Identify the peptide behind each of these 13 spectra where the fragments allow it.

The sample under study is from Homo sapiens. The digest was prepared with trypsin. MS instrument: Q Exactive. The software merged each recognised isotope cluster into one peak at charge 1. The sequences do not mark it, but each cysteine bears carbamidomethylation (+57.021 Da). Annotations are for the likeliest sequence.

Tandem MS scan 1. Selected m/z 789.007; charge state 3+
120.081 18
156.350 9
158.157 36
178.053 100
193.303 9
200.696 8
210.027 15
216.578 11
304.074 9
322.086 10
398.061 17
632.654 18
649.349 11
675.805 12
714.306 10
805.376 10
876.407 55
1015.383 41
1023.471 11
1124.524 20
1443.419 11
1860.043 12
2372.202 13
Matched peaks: [(876.407, "y7"), (1023.471, "y8"), (1124.524, "y9"), (675.805, "y11²⁺"), (714.306, "b6"), (1015.383, "b9"), (120.081, "imm F")]
Likeliest peptide: HLANM[Oxidation]MGEDPETFTQEDIDR (45%); or HLANMM[Oxidation]GEDPETFTQEDIDR (45%)

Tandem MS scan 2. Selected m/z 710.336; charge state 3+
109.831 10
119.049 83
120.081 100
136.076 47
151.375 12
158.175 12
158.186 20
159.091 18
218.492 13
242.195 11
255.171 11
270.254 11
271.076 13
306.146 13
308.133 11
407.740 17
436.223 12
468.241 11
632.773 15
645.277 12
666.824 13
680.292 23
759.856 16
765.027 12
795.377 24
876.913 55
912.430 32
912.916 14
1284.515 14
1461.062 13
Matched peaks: [(666.824, "y11²⁺"), (759.856, "y12²⁺"), (795.377, "y13²⁺"), (876.913, "y14²⁺"), (912.430, "y15²⁺"), (306.146, "b3"), (120.081, "imm F"), (136.076, "imm Y"), (159.091, "imm W")]
Likeliest peptide: ASFAYAWVLDETGEERER (90%)
Chemical formula: C94H137N25O32
Calculated monoisotopic mass: 2127.9861 Da
Cleavages seen: 5 of 17
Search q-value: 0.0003

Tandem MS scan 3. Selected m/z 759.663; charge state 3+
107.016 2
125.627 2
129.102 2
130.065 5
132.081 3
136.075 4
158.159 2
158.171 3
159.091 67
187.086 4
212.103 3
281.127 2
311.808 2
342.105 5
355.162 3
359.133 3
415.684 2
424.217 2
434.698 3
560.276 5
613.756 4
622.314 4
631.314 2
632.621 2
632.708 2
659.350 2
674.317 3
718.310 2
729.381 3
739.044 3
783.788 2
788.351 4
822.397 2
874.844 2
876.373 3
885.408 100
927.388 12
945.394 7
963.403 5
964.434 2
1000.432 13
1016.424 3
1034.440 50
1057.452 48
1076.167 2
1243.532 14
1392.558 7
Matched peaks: [(424.217, "y3"), (674.317, "y5"), (788.351, "y6"), (885.408, "y7"), (1000.432, "y8"), (1057.452, "y9"), (1243.532, "y10"), (718.310, "b6"), (876.373, "b8"), (963.403, "b9"), (1034.440, "b10"), (1392.558, "b13"), (927.388, "b17²⁺"), (129.102, "y1-H2O"), (434.698, "y7-NH3²⁺"), (613.756, "y10-NH3²⁺"), (945.394, "b9-H2O"), (1016.424, "b10-H2O"), (212.103, "internal-PN"), (359.133, "internal-WGD"), (136.075, "imm Y"), (159.091, "imm W")]
Likeliest peptide: KMDIDDGTSAWGDPNSYNYK (99%)
Chemical formula: C98H141N25O36S
Calculated monoisotopic mass: 2275.9692 Da
Cleavages seen: 10 of 19
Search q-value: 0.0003

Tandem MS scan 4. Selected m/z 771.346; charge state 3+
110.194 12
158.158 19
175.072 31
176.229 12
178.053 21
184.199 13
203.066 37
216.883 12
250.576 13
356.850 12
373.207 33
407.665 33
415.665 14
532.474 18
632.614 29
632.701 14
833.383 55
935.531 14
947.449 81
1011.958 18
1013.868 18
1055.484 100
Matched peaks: [(373.207, "y3"), (833.383, "y14²⁺"), (947.449, "y16²⁺"), (1011.958, "y17²⁺"), (1055.484, "y18²⁺"), (203.066, "b2"), (175.072, "a2")]
Likeliest peptide: SDSEDICLFTKDEPNSTPEK (90%)
Chemical formula: C96H150N24O40S
Calculated monoisotopic mass: 2311.0162 Da
Cleavages seen: 5 of 19
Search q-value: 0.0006

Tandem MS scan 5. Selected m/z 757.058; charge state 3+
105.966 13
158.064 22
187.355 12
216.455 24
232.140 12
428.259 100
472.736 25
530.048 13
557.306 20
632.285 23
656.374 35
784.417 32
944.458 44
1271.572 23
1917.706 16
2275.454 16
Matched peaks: [(232.140, "y2"), (428.259, "y4"), (557.306, "y5"), (656.374, "y6"), (784.417, "y7"), (944.458, "y8"), (472.736, "y8²⁺")]
Likeliest peptide: GTAITHALTSASTLCQVEPVGR (90%)
Chemical formula: C95H161N29O33S
Calculated monoisotopic mass: 2268.1532 Da
Cleavages seen: 6 of 21
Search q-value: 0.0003

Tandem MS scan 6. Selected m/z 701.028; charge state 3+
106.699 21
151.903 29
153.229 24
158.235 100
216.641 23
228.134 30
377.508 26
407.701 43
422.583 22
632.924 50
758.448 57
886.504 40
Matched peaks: [(758.448, "y7"), (886.504, "y8"), (228.134, "b2")]
Likeliest peptide: NLGIESQDVMQQATNAILR (60%)

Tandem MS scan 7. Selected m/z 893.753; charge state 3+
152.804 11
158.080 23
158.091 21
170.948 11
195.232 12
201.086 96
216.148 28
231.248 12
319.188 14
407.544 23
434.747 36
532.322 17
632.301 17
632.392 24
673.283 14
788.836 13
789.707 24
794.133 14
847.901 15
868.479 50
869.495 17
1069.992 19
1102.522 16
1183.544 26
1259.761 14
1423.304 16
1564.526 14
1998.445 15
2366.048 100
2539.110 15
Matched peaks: [(868.479, "y7"), (434.747, "y7²⁺"), (2366.048, "y20"), (1183.544, "y20²⁺"), (201.086, "b2"), (673.283, "internal-PMDTEV")]
Likeliest peptide: EALPMDTEVYESPYADPEEIRPK (60%)

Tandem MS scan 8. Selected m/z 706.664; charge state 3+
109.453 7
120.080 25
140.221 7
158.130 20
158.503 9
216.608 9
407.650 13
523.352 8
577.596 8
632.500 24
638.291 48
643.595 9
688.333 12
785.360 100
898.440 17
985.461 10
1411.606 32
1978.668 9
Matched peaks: [(638.291, "y5"), (785.360, "y6"), (898.440, "y7"), (985.461, "y8"), (688.333, "b7"), (120.080, "imm F")]
Likeliest peptide: SPFEGAVTESQSLFSDNFR (90%)
Chemical formula: C93H136N24O33
Calculated monoisotopic mass: 2116.9702 Da
Cleavages seen: 5 of 18
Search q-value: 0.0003

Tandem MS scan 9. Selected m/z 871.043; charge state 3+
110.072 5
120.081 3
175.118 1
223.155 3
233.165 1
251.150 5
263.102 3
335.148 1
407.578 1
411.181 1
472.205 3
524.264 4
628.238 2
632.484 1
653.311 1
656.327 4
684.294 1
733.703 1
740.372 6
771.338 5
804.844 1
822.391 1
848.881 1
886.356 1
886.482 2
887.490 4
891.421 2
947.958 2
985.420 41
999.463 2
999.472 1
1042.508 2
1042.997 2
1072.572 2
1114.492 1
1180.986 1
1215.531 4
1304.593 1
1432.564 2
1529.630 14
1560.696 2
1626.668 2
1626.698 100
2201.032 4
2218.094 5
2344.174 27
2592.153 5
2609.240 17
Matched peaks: [(175.118, "y1"), (335.148, "y2"), (472.205, "y3"), (656.327, "y5"), (999.472, "y8"), (1114.492, "y9"), (1215.531, "y10"), (1529.630, "y13"), (1626.698, "y14"), (1180.986, "y20²⁺"), (251.150, "b2"), (411.181, "b3"), (524.264, "b4"), (684.294, "b5"), (985.420, "b8"), (804.844, "y14-H2O²⁺"), (223.155, "a2"), (628.238, "internal-PPGCTD"), (110.072, "imm H")]
Likeliest peptide: HLCICSVDPPGCTDIDDALHCR (98%)
Chemical formula: C105H167N33O37S4
Calculated monoisotopic mass: 2610.1083 Da
Cleavages seen: 13 of 21
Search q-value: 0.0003

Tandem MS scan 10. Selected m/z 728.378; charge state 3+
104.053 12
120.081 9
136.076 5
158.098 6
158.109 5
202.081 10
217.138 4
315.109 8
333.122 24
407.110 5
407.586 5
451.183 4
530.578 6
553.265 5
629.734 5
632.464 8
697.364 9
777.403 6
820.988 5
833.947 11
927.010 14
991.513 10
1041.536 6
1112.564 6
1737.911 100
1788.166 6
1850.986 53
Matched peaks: [(697.364, "y5"), (1041.536, "y8"), (1112.564, "y9"), (777.403, "y13²⁺"), (833.947, "y14²⁺"), (1737.911, "y15"), (1850.986, "y16"), (991.513, "y17²⁺"), (202.081, "b2"), (333.122, "b3"), (315.109, "b3-H2O"), (104.053, "imm M"), (136.076, "imm Y")]
Likeliest peptide: NSMIALVDNLASKEPYYVR (90%)
Chemical formula: C97H155N25O30S
Calculated monoisotopic mass: 2182.1092 Da
Cleavages seen: 8 of 18
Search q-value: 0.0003

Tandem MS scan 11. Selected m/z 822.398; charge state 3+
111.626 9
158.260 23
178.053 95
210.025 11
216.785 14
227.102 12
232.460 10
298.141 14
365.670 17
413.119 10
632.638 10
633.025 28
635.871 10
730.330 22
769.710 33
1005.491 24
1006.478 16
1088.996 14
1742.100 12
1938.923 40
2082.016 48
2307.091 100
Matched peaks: [(730.330, "y6"), (365.670, "y6²⁺"), (1938.923, "y17"), (1005.491, "y18²⁺"), (2307.091, "y21")]
Likeliest peptide: ASPEAASTPRDPIDVDLPEEAER (60%)

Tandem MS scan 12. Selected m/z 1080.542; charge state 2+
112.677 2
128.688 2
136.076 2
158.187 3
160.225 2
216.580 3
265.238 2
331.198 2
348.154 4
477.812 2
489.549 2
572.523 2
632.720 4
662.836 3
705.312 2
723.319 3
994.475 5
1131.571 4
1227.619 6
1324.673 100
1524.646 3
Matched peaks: [(331.198, "y3"), (1227.619, "y11"), (1324.673, "y12"), (662.836, "y12²⁺"), (723.319, "b6"), (348.154, "b3-H2O"), (705.312, "b6-H2O"), (136.076, "imm Y")]
Likeliest peptide: TTYLEDLPPPPEYELAPSK (60%)

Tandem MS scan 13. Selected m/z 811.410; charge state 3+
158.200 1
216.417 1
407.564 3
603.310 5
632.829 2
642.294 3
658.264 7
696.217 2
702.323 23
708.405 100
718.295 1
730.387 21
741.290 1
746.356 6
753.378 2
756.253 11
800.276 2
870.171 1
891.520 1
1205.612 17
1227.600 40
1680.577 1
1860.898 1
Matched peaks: [(1205.612, "y11"), (603.310, "y11²⁺"), (1227.600, "b12")]
Likeliest peptide: TGGSAHNIIQTFTKDLSSEAAQR (60%)